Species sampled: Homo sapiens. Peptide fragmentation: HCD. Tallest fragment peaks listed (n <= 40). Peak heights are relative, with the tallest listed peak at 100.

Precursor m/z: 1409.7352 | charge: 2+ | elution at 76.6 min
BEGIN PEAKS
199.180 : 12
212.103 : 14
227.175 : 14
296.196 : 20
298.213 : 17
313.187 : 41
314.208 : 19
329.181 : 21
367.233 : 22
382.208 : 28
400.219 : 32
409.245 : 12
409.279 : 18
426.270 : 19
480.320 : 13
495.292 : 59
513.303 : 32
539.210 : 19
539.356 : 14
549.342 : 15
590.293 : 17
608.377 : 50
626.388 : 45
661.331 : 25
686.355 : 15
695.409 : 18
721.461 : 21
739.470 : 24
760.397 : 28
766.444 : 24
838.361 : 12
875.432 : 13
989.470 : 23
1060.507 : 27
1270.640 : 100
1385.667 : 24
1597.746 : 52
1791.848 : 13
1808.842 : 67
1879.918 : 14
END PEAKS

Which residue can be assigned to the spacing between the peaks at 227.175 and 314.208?
Gap: 87.033 | Match: serine (S) | Residue mass: 87.032

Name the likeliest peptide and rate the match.
LLSIQALLSAPNPDDPLANDVAEQWK
ID confidence: 99%

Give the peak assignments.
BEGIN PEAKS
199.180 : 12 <a2>
212.103 : 14 <int PN>
227.175 : 14 <b2>
296.196 : 20 <b3-18>
298.213 : 17 <int ALL>
313.187 : 41 <int IQA>
314.208 : 19 <b3>
329.181 : 21 <int SIQ>
367.233 : 22 <?>
382.208 : 28 <?>
400.219 : 32 <int SIQA>
409.245 : 12 <?>
409.279 : 18 <b4-18>
426.270 : 19 <int IQAL>
480.320 : 13 <?>
495.292 : 59 <?>
513.303 : 32 <?>
539.210 : 19 <int PNPDD>
539.356 : 14 <?>
549.342 : 15 <?>
590.293 : 17 <y4>
608.377 : 50 <b6-18>
626.388 : 45 <b6>
661.331 : 25 <y5>
686.355 : 15 <?>
695.409 : 18 <?>
721.461 : 21 <b7-18>
739.470 : 24 <b7>
760.397 : 28 <y6>
766.444 : 24 <?>
838.361 : 12 <?>
875.432 : 13 <y7>
989.470 : 23 <y8>
1060.507 : 27 <y9>
1270.640 : 100 <y11>
1385.667 : 24 <y12>
1597.746 : 52 <y14>
1791.848 : 13 <?>
1808.842 : 67 <y16>
1879.918 : 14 <?>
END PEAKS

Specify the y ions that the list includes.
y4, y5, y6, y7, y8, y9, y11, y12, y14 and y16.

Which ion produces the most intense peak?
The peak at m/z 1270.640 is assigned to y11, which represents the last 11 residues (PLANDVAEQWK), charge 1+.